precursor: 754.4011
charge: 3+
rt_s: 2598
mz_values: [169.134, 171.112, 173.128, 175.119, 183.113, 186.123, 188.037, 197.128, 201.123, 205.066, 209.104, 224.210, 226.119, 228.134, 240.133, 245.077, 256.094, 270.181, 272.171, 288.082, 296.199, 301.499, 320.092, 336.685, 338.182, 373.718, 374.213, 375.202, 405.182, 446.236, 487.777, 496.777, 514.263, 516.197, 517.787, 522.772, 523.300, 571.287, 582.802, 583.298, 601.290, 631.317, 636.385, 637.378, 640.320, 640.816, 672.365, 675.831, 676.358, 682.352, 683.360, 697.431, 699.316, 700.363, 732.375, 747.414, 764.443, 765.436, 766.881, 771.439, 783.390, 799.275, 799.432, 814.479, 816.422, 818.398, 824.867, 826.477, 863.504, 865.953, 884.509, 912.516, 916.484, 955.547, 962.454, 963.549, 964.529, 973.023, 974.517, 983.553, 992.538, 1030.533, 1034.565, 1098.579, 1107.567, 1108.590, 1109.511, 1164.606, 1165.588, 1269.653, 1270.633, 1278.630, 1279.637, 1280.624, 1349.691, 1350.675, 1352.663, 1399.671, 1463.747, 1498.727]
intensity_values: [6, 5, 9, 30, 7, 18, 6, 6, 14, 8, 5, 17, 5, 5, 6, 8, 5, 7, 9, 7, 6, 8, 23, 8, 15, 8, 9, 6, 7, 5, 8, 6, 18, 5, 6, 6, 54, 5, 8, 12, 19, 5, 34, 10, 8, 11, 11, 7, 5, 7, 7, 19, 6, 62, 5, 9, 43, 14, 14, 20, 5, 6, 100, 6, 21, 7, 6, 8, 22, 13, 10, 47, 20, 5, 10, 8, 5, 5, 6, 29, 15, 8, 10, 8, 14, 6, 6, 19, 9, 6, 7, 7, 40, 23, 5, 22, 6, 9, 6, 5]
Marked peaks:
175.119: y1
338.182: y2
523.300: y4
636.385: y5
764.443: y6
863.504: y7
992.538: y8
496.777: y8++
1107.567: y9
1164.606: y10
582.802: y10++
1278.630: y11
1349.691: y12
514.263: b4
601.290: b5
700.363: b6
799.432: b7
912.516: b8
983.553: b9
1269.653: b12
747.414: y6-NH3
374.213: y6-NH3++
487.777: y8-H2O++
631.317: y11-NH3++
865.953: y16-NH3++
682.352: b6-H2O
672.365: a6
771.439: a7
171.112: int(IG)
186.123: int(GK)
228.134: int(VQ)
245.077: int(DE)
Leading candidate: ERIDSVVLANGDEVQIGKYR
Confidence in the match: 0.99
Lower-ranked matches: none
Intensity explained: 52% | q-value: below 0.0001 | Protein match: FHA domain-containing protein (OGH68_05580, A0ABY6IL14) | Position in protein: 282-301 | Organism: Streptomyces peucetius | Measured neutral mass: 2260.181 Da | Order not fixed by the main ion series: E1-D4, G17-K18

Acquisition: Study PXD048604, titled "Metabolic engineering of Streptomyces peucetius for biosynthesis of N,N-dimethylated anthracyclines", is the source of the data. The sample under study is from Streptomyces peucetius subsp. caesius. The sample was digested using trypsin. MS/MS on Q Exactive HF, fragmentation by HCD.